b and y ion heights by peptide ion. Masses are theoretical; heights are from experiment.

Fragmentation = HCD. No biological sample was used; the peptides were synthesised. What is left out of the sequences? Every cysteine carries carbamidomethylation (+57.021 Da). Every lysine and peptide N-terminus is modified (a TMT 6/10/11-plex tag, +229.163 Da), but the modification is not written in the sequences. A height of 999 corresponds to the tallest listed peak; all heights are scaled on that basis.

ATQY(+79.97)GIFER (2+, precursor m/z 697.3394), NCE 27
1. 175.119; 999 y_1
2. 301.207; 539 b_1
3. 1219.560; 450 b_8
4. 943.449; 330 b_6
5. 1093.471; 300 y_8
6. 451.230; 270 y_3
7. 304.162; 250 y_2
8. 402.255; 230 b_2
9. 1090.517; 150 b_7
10. 830.365; 90 b_5
11. 773.343; 80 b_4
12. 621.336; 70 y_5
13. 864.365; 70 y_6
14. 530.314; 50 b_3

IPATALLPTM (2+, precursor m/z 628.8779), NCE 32
1. 796.513; 999 b_6
2. 909.597; 919 b_7
3. 348.159; 639 y_3
4. 683.429; 509 b_5
5. 343.254; 200 b_1
6. 251.106; 160 y_2
7. 612.392; 80 b_4
8. 461.243; 40 y_4
9. 150.058; 20 y_1
10. 511.344; 10 b_3

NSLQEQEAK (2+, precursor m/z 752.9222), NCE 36
1. 1058.532; 999 b_7
2. 447.313; 989 y_2
3. 376.276; 819 y_1
4. 833.457; 819 y_5
5. 1161.631; 809 y_8
6. 431.245; 769 b_2
7. 672.388; 719 b_4
8. 544.329; 689 b_3
9. 344.213; 679 b_1
10. 801.430; 679 b_5
11. 576.355; 539 y_3
12. 961.515; 400 y_6
13. 929.489; 390 b_6
14. 704.414; 320 y_4
15. 1074.599; 290 y_7
16. 1129.569; 210 b_8

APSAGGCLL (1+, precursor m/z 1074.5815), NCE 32
1. 301.207; 999 b_1
2. 774.381; 839 y_8
3. 830.403; 410 b_7
4. 556.329; 300 b_4
5. 485.292; 260 b_3
6. 943.487; 250 b_8
7. 613.351; 180 b_5
8. 670.372; 160 b_6
9. 398.260; 80 b_2
10. 590.297; 40 y_6
11. 677.329; 30 y_7
12. 245.186; 20 y_2
13. 405.217; 20 y_3
14. 519.260; 10 y_5

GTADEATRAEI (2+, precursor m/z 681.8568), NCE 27
1. 574.303; 999 b_4
2. 616.309; 885 b_10 2+
3. 789.410; 795 y_7
4. 660.367; 477 y_6
5. 516.270; 386 b_8 2+
6. 703.346; 272 b_5
7. 774.383; 136 b_6
8. 551.788; 91 b_9 2+
9. 388.239; 68 b_2
10. 459.276; 68 b_3
11. 975.474; 68 y_9
12. 287.192; 45 b_1
13. 904.437; 45 y_8

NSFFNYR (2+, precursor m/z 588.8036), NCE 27
1. 175.119; 999 y_1
2. 839.425; 879 b_5
3. 578.314; 809 b_3
4. 725.382; 599 b_4
5. 344.213; 420 b_1
6. 1002.488; 360 b_6
7. 833.394; 290 y_6
8. 431.245; 260 b_2
9. 338.182; 180 y_2
10. 746.362; 150 y_5
11. 599.294; 140 y_4
12. 452.225; 50 y_3

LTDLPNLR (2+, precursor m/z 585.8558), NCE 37
1. 559.329; 999 b_3
2. 612.383; 999 y_5
3. 672.413; 500 b_4
4. 175.119; 250 y_1
5. 343.254; 200 b_1
6. 883.509; 200 b_6
7. 499.299; 150 y_4
8. 828.457; 150 y_7
9. 996.593; 100 b_7
10. 444.302; 50 b_2
11. 727.410; 50 y_6

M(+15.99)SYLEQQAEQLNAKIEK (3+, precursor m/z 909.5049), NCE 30
1. 376.276; 999 y_1
2. 701.445; 869 y_8 2+
3. 1175.655; 869 y_16 2+
4. 1160.740; 769 y_6
5. 929.544; 729 y_12 2+
6. 505.318; 669 y_2
7. 618.402; 619 y_3
8. 580.874; 579 y_6 2+
9. 994.065; 549 y_13 2+
10. 801.485; 519 y_10 2+
11. 869.428; 509 b_5
12. 1132.139; 509 y_15 2+
13. 1050.607; 500 y_14 2+
14. 740.385; 480 b_4
15. 865.514; 470 y_11 2+
16. 637.416; 450 y_7 2+
17. 765.966; 430 y_9 2+
18. 975.660; 420 y_4
19. 377.206; 410 b_1
20. 523.852; 410 y_5 2+
21. 1046.697; 380 y_5
22. 488.334; 320 y_4 2+
23. 997.486; 300 b_6
24. 1055.056; 300 b_14 2+
25. 1111.598; 300 b_15 2+
26. 1273.824; 300 y_7
27. 627.301; 290 b_3
28. 1125.545; 260 b_7
29. 1325.625; 250 b_9
30. 1401.883; 180 y_8
31. 1196.582; 170 b_8
32. 464.238; 140 b_2
33. 1453.683; 120 b_10
34. 1530.926; 120 y_9
35. 1601.963; 100 y_10
36. 1566.767; 60 b_11